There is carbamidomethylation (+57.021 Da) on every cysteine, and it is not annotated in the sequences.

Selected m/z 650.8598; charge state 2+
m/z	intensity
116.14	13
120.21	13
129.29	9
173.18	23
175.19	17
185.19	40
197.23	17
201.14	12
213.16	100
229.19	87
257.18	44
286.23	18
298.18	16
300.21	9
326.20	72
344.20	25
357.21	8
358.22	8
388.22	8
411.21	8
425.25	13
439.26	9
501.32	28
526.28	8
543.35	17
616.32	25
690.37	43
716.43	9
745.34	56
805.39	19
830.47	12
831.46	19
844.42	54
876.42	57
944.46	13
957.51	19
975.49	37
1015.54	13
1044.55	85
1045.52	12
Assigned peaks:
- y1, 175.19
- a2, 229.19
- b2, 257.18
- b3-18, 326.20
- b3, 344.20
- y3, 388.22
- b4-18, 439.26
- y4, 501.32
- y5, 616.32
- y6, 745.34
- y7, 844.42
- y8, 957.51
- y9, 1044.55
- y9 iso1, 1045.52
Possible peptides: {"LE(+14.02)SLVEDLVNR": "90%"}
PTMs: methylation on E2 | Formula: C56H97N15O20 | Calculated monoisotopic mass: 1299.7034 Da | Error: +1.2 ppm | Intensity explained: 49% | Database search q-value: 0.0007 | Neutral mass: 1299.705 Da

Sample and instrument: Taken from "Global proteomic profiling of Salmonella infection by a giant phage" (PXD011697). The origin of the sample is Salmonella phage SPN3US. The peptides result from digestion with trypsin. Which instrument? Orbitrap Fusion Lumos. Fragment masses are of low resolution, good to about 0.5 m/z.